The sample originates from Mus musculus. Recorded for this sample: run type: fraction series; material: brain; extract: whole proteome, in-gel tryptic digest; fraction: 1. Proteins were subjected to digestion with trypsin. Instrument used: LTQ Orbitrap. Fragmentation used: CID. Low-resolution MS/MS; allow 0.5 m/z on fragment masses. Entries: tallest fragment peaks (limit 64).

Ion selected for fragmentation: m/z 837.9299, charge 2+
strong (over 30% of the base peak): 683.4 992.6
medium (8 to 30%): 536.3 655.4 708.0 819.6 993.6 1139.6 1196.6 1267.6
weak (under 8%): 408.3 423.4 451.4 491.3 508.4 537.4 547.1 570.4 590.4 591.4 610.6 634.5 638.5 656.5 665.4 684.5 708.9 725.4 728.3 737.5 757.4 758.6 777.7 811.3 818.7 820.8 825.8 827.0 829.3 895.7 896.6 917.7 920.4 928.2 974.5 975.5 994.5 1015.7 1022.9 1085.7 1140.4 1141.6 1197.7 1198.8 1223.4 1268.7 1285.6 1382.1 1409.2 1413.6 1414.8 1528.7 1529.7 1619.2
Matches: {"FLFAGFPGTFSLQDK": "99%"}
Modifications: none
Matched intensity: 79%
Bonds covered: 11 of 14
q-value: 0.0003
Protein match: Vacuolar protein sorting 13D (Vps13d, B1ART2)
Taxon: Mus musculus
Interpreted peaks: 992.6 (y9), 683.4 (b6), 993.6 (y9 isotope), 1196.6 (y11), 708.0 (y13^2+), 655.4 (a6), 819.6 (b8-18), 1139.6 (y10), 1267.6 (y12), 536.3 (b5), 1197.7 (y11 isotope), 1414.8 (y13), 684.5 (b6 isotope), 1268.7 (y12 isotope), 665.4 (b6-18), 895.7 (y8), 920.4 (b9-18), 974.5 (y9-18), 590.4 (y5), 1285.6 (b12), 737.5 (y6), 570.4 (y10^2+), 1140.4 (y10 isotope), 1413.6 (b13), 1085.7 (b10), 896.6 (y8 isotope), 408.3 (b3), 1529.7 (b14 isotope), 451.4 (a4), 1528.7 (b14), 634.5 (y12^2+), 508.4 (a5), 537.4 (b5 isotope)